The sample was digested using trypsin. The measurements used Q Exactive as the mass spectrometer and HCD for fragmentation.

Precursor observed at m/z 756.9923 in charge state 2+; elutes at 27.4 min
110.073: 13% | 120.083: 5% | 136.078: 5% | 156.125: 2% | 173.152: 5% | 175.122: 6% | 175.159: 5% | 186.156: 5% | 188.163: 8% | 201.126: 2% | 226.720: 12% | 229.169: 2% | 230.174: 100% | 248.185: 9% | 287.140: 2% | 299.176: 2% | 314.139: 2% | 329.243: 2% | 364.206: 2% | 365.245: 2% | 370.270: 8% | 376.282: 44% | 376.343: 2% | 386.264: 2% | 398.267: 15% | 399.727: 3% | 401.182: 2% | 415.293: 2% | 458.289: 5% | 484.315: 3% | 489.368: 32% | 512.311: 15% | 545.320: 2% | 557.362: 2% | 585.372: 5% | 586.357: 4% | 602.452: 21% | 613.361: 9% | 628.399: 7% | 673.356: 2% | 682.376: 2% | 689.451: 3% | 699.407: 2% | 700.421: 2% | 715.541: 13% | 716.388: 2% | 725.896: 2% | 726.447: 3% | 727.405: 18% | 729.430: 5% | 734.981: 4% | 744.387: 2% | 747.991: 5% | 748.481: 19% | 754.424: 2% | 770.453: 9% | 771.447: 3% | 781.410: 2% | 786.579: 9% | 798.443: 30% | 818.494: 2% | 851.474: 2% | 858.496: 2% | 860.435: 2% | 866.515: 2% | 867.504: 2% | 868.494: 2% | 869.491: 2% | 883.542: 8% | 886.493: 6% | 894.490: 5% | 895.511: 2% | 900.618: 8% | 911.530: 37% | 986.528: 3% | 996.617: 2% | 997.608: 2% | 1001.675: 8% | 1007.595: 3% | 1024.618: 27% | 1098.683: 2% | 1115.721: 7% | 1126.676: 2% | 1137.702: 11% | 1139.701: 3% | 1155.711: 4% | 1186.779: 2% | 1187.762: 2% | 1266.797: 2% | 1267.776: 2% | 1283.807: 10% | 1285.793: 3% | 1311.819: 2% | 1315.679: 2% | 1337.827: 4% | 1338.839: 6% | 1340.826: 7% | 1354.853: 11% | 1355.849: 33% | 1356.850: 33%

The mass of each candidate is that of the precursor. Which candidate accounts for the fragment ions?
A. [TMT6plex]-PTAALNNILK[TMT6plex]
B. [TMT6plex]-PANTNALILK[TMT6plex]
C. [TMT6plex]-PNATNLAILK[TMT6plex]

The peptide is [TMT6plex]-PANTNALILK[TMT6plex] (B).

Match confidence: 99%
Interpreted peaks:
mz,ion
230.174,whole tag
287.140,internal ANT
299.176,internal NAL
370.270,a2
376.282,y1
398.267,b2
401.182,internal ANTN
484.315,a3
489.368,y2
512.311,b3
585.372,y9-NH3++
602.452,y3
613.361,b4
699.407,a5
700.421,a5 isotope
715.541,y4
727.405,b5
747.991,prec-H2O++
748.481,prec-NH3++
770.453,a6
771.447,a6 isotope
781.410,b6-NH3
786.579,y5
798.443,b6
883.542,a7
900.618,y6
911.530,b7
996.617,a8
997.608,a8 isotope
1001.675,y7
1007.595,b8-NH3
1024.618,b8
1098.683,y8-NH3
1115.721,y8
1137.702,b9